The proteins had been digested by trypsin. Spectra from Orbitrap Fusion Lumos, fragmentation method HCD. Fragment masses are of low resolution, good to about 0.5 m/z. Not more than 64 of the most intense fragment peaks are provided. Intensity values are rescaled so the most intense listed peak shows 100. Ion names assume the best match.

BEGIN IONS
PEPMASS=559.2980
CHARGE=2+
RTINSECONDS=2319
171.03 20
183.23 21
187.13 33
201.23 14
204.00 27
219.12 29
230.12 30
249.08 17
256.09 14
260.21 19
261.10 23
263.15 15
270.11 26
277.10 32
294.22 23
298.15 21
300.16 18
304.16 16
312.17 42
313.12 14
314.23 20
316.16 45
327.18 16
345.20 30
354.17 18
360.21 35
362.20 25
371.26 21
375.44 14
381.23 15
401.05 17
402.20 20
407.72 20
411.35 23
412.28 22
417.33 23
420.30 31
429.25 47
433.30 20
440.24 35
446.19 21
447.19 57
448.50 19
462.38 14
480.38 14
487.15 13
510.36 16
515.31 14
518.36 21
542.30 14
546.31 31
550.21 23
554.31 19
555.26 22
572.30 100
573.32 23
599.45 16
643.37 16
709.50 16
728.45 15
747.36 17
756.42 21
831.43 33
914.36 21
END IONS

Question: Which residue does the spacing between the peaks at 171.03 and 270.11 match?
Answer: Gap: 99.08 | Match: valine (V) | Residue mass: 99.07

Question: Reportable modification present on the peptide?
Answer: Nope.

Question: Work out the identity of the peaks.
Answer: 204.00 y2 | 261.10 y3 | 362.20 y4 | 572.30 y6 | 171.03 b2 | 270.11 b3 | 417.33 b4 | 546.31 b5 | 643.37 b6 | 756.42 b7 | 554.31 y6-H2O | 555.26 y6-NH3 | 831.43 y8-NH3 | 550.21 prec-H2O^2 | 573.32 y6+i

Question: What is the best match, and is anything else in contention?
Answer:
#1 IGVFEPLTGAN, 99%

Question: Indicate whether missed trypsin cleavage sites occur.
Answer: Missed cleavages: none.

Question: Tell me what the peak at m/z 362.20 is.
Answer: m/z 362.20 is due to y4, that is, the last 4 residues (TGAN), charge 1+.

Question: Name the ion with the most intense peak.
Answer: m/z 572.30, ion y6, the last 6 residues (PLTGAN), charge 1+.

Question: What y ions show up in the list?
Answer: y2, y3, y4 and y6.